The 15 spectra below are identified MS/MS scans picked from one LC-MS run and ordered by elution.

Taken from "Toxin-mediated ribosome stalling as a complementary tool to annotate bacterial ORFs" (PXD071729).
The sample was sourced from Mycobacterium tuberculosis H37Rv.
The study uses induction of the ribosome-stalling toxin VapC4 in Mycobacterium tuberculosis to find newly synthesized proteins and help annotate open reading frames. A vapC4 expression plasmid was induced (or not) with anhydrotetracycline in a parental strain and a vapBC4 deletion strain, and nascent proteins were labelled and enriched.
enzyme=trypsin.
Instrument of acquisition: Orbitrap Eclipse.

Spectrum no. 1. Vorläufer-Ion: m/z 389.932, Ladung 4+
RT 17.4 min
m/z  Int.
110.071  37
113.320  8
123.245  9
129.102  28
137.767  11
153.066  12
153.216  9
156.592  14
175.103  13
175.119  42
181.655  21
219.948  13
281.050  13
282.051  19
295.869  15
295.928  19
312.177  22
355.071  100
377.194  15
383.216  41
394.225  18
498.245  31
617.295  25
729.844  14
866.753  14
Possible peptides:
#1 KAGHTMAC(+57.02)TTDAHR, 0.90
Modifications: carbamidomethylation on C8
Formula: C61H101N23O21S2
Neutral mass: 1555.699 Da
Order not fixed by the main ion series: K1-H4, T5-T10
Explained peaks: y1 +R 175.119 | y2 +H 312.177 | y2^2 156.592 | y3 +A 383.216 | y4 +D 498.245 | b4 394.225 | b4-NH3 377.194 | imm. H 110.071

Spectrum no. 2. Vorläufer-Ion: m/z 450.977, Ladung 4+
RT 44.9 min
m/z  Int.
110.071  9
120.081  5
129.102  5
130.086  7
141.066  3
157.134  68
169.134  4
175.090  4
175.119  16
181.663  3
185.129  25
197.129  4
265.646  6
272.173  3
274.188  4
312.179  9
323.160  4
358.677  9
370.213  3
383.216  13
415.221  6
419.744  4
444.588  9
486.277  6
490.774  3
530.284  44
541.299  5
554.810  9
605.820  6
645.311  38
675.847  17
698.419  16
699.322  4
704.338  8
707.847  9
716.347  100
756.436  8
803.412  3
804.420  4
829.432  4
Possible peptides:
#1 MAAIGM(+15.99)ETHLSRPTNR, 0.85
Modifications: oxidation on M6
Formula: C73H125N25O24S2
Neutral mass: 1799.879 Da
Order not fixed by the main ion series: M1-I4, G5-M6, H9-N15
Explained peaks: y1 +R 175.119 | y8^2 490.774 | y9^2 +T 541.299 | y10^2 +E 605.820 | y12^2 +GM(+15.99) 707.847 | y12-CH4SO^2 675.847 | a2 175.090 | imm. H 110.071
Looks chimeric with: ALADFAHR, charge 2, m/z 450.74; its peaks: b2 185.129 | y2 312.179 | y3 383.216 | y4 530.284 | y5 645.311 | y6 716.347 | y7 829.432

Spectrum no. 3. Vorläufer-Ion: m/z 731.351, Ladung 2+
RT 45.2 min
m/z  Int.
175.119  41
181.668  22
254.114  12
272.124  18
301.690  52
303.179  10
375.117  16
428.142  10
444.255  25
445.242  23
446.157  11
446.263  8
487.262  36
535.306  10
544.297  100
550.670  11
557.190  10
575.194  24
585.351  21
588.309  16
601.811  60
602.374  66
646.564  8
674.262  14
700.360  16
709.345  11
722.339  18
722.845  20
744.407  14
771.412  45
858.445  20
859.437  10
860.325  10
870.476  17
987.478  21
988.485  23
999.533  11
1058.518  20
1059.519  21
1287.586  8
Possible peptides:
#1 SGDDAEVADGLTRR, 0.99
Modifications: none
Formula: C57H96N20O25
Neutral mass: 1460.687 Da
Order not fixed by the main ion series: S1-D3, A8-D9, G10-R13
Explained peaks: y1 +R 175.119 | y5 602.374 | y8^2 +VAD 444.255 | y10^2 +AE 544.297 | y11^2 +D 601.811 | b4 375.117 | b5 +A 446.157 | b6 +E 575.194 | b7 +V 674.262 | b9 +AD 860.325 | b13 1287.586 | y5-NH3 585.351 | y7-NH3 771.412 | y8-NH3 870.476 | y9-NH3 999.533 | b5-H2O 428.142 | b6-H2O 557.190 | precursor-H2O^2 722.339 | precursor-NH3^2 722.845
Looks chimeric with: STTLAENGVTPSAGR, charge 2, m/z 730.87; its peaks: y3 303.179 | y5 487.262 | y6 588.309 | y9 858.445 | y11 1058.518

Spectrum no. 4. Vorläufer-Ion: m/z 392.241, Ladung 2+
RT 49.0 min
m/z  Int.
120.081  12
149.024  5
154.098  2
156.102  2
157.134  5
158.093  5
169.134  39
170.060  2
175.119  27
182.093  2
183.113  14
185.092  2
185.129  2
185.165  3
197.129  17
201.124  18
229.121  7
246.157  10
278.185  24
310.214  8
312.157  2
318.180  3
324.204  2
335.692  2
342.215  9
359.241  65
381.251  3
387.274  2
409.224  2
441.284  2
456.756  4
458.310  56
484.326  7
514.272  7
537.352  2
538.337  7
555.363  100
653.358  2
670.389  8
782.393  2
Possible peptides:
#1 IDPVLAR, 0.99
Modifications: none
Formula: C35H62N10O10
Neutral mass: 782.467 Da
Order not fixed by the main ion series: none
Explained peaks: y1 +R 175.119 | y2 +A 246.157 | y3 +L 359.241 | y4 +V 458.310 | y5 +P 555.363 | y5^2 278.185 | y6 +D 670.389 | b2 +ID 229.121 | y1-NH3 158.093 | y3-NH3 342.215 | y4-NH3 441.284 | y5-NH3 538.337 | y6-NH3 653.358 | a2 201.124 | int. LA-CO 157.134 | int. PV-CO 169.134 | int. LA 185.129 | int. PV 197.129 | int. PVL 310.214 | int. DPV 312.157 | int. PVLA 381.251

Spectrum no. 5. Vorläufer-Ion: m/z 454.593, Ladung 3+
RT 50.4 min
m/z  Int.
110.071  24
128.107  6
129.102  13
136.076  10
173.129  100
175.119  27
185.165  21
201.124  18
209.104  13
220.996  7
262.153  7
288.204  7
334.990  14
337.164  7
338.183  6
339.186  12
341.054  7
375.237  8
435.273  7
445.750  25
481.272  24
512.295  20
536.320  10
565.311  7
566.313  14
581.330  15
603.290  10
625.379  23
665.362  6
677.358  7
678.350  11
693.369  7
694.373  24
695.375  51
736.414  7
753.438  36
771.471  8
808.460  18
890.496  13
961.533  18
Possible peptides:
#1 TVTVAHQLHLSR, 0.99
Modifications: none
Formula: C59H100N20O17
Neutral mass: 1360.757 Da
Order not fixed by the main ion series: T1-V2, T3-V4
Explained peaks: y1 +R 175.119 | y2 +S 262.153 | y3 +L 375.237 | y4 +H 512.295 | y5 +L 625.379 | y6 +Q 753.438 | y7 +H 890.496 | y7^2 445.750 | y8 +A 961.533 | y8^2 481.272 | y10^2 +TV 581.330 | b2 +TV 201.124 | y6-NH3 736.414 | a2 173.129 | int. AH 209.104 | int. AHQ 337.164 | int. HLS 338.183 | imm. H 110.071

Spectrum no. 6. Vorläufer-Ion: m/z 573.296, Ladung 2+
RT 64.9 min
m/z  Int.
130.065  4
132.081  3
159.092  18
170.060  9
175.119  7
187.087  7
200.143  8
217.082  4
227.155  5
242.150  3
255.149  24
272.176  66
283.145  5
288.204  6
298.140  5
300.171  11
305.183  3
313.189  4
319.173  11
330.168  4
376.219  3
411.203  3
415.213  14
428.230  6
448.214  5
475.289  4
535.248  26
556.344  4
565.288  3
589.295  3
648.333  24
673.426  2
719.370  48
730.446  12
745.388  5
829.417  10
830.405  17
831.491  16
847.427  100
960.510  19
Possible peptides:
#1 TDLAPAEPFGK, 0.90
Modifications: none
Formula: C52H80N12O17
Neutral mass: 1144.577 Da
Order not fixed by the main ion series: T1-D2, A6-K11
Explained peaks: y6 648.333 | y7 +P 745.388 | b2 +TD 217.082 | b3 +L 330.168
Looks chimeric with: WIQALSEGSR, charge 2, m/z 573.80; its peaks: y1 175.119 | b2 300.171 | y3 319.173 | b3 428.230 | y4 448.214 | y5 535.248 | y7 719.370 | y8 847.427 | y9 960.510

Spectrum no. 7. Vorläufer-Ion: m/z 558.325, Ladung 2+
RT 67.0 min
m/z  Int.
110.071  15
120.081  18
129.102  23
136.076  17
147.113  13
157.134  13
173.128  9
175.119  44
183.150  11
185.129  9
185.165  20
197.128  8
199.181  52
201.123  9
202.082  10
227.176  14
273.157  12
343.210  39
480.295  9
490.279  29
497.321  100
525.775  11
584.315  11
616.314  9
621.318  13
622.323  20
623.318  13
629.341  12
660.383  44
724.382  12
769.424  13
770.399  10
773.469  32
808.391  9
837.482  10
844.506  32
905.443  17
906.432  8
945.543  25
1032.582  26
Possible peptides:
#1 DREIAALLSK, 0.90
Modifications: none
Formula: C48H86N14O16
Neutral mass: 1114.635 Da
Order not fixed by the main ion series: D1-R2, E3-L7, L8-S9
Explained peaks: y1 +K 147.113 | y8 844.506 | b7 769.424 | y1-H2O 129.102
Looks chimeric with: ILSGGVDSTALYPPKR, charge 3, m/z 558.65; its peaks: y1 175.119 | b2 227.176 | y4 497.321 | y5 660.383 | y6 773.469 | y9 1032.582

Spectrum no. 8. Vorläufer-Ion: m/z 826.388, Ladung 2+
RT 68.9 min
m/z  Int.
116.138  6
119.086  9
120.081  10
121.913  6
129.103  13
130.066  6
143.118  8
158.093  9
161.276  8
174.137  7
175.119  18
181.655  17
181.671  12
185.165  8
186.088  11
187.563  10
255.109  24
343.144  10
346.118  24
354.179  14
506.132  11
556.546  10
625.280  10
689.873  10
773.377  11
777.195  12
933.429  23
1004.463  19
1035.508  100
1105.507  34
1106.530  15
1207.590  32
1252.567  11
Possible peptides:
#1 NAC(+57.02)VTAPGLGC(+57.02)YNVR, 0.90
Modifications: carbamidomethylation on C3 and carbamidomethylation on C11
Formula: C68H110N22O22S2
Neutral mass: 1650.761 Da
Order not fixed by the main ion series: N1-A2, T5-A6, P7-V14
Explained peaks: y1 +R 175.119 | y9 1035.508 | y11 +TA 1207.590 | b2 +NA 186.088 | b3 +C(+57.02) 346.118 | a2 158.093

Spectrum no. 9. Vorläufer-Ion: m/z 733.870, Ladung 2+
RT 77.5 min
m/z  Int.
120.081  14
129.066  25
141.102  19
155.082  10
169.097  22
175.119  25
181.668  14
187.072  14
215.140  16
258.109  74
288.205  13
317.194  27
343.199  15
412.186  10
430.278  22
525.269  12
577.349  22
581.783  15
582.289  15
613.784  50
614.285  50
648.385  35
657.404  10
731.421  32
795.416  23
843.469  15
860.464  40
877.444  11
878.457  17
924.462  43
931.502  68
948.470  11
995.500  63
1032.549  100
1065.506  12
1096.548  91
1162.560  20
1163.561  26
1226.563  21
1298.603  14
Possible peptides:
#1 AGEITAEM(+15.99)AFIAAR, 0.99
Modifications: oxidation on M8
Formula: C63H103N17O21S
Neutral mass: 1465.725 Da
Order not fixed by the main ion series: A1-G2
Explained peaks: y1 +R 175.119 | y3 +AA 317.194 | y4 +I 430.278 | y5 +F 577.349 | y6 +A 648.385 | y7 +M(+15.99) 795.416 | y8 +E 924.462 | y9 +A 995.500 | y10 +T 1096.548 | b2 +AG 129.066 | b3 +E 258.109 | y7-CH4SO 731.421 | y8-CH4SO 860.464 | y9-CH4SO 931.502 | y10-CH4SO 1032.549 | b6-H2O 525.269 | int. GE 187.072 | int. IT 215.140 | imm. F 120.081

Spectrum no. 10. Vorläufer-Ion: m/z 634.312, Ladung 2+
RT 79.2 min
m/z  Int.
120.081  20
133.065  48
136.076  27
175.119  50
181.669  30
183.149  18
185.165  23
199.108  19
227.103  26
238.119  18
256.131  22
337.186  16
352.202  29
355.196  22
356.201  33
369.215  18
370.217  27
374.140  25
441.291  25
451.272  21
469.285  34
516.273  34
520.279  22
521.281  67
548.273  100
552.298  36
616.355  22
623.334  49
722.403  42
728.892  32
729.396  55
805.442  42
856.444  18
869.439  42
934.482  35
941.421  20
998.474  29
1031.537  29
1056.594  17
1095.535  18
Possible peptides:
#1 ATPEM(+15.99)VAFMVR, 0.99
Modifications: oxidation on M5
Formula: C55H90N14O16S2
Neutral mass: 1266.609 Da
Order not fixed by the main ion series: A1-T2, F8-V10
Explained peaks: y1 +R 175.119 | y4 +FMV 552.298 | y5 +A 623.334 | y6 +V 722.403 | y7 +M(+15.99) 869.439 | y8 +E 998.474 | y9 +P 1095.535 | y9^2 548.273 | y7-CH4SO 805.442 | y8-CH4SO 934.482 | y9-CH4SO 1031.537 | y9-CH4SO^2 516.273 | int. PEM(+15.99) 374.140 | imm. F 120.081

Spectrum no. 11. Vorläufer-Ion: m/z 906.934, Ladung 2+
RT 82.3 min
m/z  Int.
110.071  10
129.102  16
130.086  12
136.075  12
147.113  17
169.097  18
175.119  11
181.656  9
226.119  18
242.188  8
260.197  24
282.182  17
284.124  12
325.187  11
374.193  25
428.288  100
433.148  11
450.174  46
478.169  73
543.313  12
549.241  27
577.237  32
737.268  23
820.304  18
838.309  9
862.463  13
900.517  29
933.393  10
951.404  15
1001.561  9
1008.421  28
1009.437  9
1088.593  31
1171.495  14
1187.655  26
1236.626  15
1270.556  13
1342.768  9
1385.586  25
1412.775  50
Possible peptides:
#1 (-17.03)-QDNHVC(+57.02)TLGYVDPALK, 0.99
Modifications: cyclisation to pyroglutamate on the N-terminus and carbamidomethylation on C6
Formula: C79H121N21O26S
Neutral mass: 1811.853 Da
Order not fixed by the main ion series: Q1-H4, P13-A14
Explained peaks: y1 +K 147.113 | y2 +L 260.197 | y4 +PA 428.288 | y5 +D 543.313 | y8 +GYV 862.463 | y11 +C(+57.02)TL 1236.626 | b4 478.169 | b5 +V 577.237 | b6 +C(+57.02) 737.268 | b7 +T 838.309 | b8 +L 951.404 | b9 +G 1008.421 | b10 +Y 1171.495 | b11 +V 1270.556 | b12 +D 1385.586 | y1-H2O 129.102 | y1-NH3 130.086 | y2-H2O 242.188 | b7-H2O 820.304 | b8-H2O 933.393 | a4 450.174 | a5 549.241 | int. PA 169.097 | int. PAL 282.182 | int. DPA 284.124 | imm. H 110.071 | imm. Y 136.075

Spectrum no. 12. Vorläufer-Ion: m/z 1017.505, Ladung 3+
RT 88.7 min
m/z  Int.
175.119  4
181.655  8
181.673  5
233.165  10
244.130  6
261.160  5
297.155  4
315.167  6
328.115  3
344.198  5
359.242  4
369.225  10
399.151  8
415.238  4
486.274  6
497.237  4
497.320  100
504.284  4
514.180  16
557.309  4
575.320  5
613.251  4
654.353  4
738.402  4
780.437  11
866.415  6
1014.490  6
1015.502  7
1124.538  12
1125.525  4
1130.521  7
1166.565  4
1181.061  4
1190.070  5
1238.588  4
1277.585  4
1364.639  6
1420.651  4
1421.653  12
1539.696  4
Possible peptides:
#1 LFTAAAVEPDPGTVIADTDEQEPADPPRK, 0.90
Modifications: none
Formula: C133H208N34O48
Neutral mass: 3049.493 Da
Order not fixed by the main ion series: L1-F2, T3-A5, V7-E8, P9-D10, P11-D19, E20-E22, P23-D25, P26-K29
Explained peaks: y4 497.320 | y7 +PAD 780.437 | y10 +EQE 1166.565 | y21^2 1124.538 | y23^2 +VE 1238.588 | b2 +LF 261.160 | b5 +TAA 504.284 | b6 +A 575.320 | b10 1015.502 | y12-H2O 1364.639 | b3-H2O 344.198 | b4-H2O 415.238 | b5-H2O 486.274 | b6-H2O 557.309 | a2 233.165 | int. TAA 244.130 | int. TAAA 315.167

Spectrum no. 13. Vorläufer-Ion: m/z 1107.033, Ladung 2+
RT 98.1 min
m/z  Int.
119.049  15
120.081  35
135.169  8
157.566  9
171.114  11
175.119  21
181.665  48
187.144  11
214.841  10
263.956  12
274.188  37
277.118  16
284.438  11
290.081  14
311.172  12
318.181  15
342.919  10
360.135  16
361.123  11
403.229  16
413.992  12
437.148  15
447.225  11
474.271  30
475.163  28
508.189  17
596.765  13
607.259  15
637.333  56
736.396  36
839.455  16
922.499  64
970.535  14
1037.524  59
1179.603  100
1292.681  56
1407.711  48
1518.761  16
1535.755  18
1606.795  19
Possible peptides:
#1 VAFEC(+57.02)AQDLAADSVVYAEVR, 0.99
Modifications: carbamidomethylation on C5
Formula: C96H149N25O33S
Neutral mass: 2212.051 Da
Order not fixed by the main ion series: V1-A2, S13-V14
Explained peaks: y1 +R 175.119 | y2 +V 274.188 | y3 +E 403.229 | y4 +A 474.271 | y5 +Y 637.333 | y6 +V 736.396 | y8 +SV 922.499 | y9 +D 1037.524 | y11 +AA 1179.603 | y12 +L 1292.681 | y13 +D 1407.711 | y14 +Q 1535.755 | y15 +A 1606.795 | b2 +VA 171.114 | b3 +F 318.181 | b4 +E 447.225 | b5 +C(+57.02) 607.259 | y14-NH3 1518.761 | int. FE 277.118 | int. EC(+57.02) 290.081 | int. C(+57.02)AQ 360.135 | int. FEC(+57.02) 437.148 | int. C(+57.02)AQD 475.163 | int. AFEC(+57.02) 508.189 | imm. F 120.081

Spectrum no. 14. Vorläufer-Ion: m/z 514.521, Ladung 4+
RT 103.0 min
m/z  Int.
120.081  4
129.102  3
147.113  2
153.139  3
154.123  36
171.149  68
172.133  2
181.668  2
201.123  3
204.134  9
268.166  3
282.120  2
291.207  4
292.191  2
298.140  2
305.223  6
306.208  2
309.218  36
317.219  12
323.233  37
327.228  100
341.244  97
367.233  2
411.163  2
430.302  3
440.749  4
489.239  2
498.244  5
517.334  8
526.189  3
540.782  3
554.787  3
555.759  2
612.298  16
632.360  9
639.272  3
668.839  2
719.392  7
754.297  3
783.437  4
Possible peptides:
#1 GSHEDIDKLLDISDSILGK, 0.99
Modifications: none
Formula: C88H147N23O33
Neutral mass: 2054.055 Da
Order not fixed by the main ion series: G1-H3, K8-L9
Explained peaks: y1 +K 147.113 | y2 +G 204.134 | y3 +L 317.219 | y4 +I 430.302 | y5 +S 517.334 | y6 +D 632.360 | y7 +S 719.392 | b3 +GSH 282.120 | b4 +E 411.163 | b5 +D 526.189 | b6 +I 639.272 | b7 +D 754.297 | b9^2 +KL 498.244 | b10^2 +L 554.787 | b11^2 +D 612.298 | b12^2 +I 668.839 | y1-H2O 129.102 | b9-H2O^2 489.239

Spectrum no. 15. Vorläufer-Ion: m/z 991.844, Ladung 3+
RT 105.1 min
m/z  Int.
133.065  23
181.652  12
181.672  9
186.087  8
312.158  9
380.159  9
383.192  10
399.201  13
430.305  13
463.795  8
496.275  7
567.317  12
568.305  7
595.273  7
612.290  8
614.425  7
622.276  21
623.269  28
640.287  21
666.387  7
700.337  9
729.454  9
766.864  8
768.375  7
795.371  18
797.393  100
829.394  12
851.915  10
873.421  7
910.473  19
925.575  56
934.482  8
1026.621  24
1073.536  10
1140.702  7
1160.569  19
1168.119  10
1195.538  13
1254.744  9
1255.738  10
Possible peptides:
#1 GPNGAGWPQLGQNEQGQDLTPVDAIAVIK, 0.90
Modifications: none
Formula: C130H205N37O43
Neutral mass: 2972.510 Da
Order not fixed by the main ion series: G1-W7, P8-Q17, D18-L19, P21-V22, A24-I25, A26-K29
Explained peaks: y4 430.305 | y6 +AI 614.425 | y7 +D 729.454 | y9 +PV 925.575 | y10 +T 1026.621 | y12 +DL 1254.744 | b7 640.287 | b5-NH3 380.159 | b7-H2O 622.276 | a7 612.290 | int. GAG 186.087 | int. PVD 312.158 | int. PVDA 383.192 | int. PVDAIA 567.317 | y12+i 1255.738